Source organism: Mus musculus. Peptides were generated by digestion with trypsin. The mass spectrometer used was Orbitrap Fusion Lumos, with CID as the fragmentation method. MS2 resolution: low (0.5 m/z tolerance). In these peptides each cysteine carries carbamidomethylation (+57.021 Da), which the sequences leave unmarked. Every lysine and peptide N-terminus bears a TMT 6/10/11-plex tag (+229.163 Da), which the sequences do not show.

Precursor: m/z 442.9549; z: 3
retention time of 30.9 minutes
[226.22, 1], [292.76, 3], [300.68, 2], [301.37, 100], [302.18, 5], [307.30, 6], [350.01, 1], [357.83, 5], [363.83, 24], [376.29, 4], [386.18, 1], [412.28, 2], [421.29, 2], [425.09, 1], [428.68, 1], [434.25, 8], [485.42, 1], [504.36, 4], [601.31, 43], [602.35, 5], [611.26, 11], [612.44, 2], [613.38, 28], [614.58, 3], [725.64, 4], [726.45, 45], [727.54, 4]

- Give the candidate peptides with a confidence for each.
  ALAQIPQK
Est. probability: 0.99

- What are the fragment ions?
  y3++ or b1 301.37, b4++ 307.30, y4++ 357.83, b5++ 363.83, y1 376.29, y2 504.36, y3 601.31, y3 iso1 602.35, b4 613.38, b4 iso1 614.58, b5 726.45, b5 iso1 727.54

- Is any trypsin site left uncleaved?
  Missed sites: 0.

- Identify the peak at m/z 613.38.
  The ion at m/z 613.38 is b4, corresponding to the first 4 residues (ALAQ), charge 1+.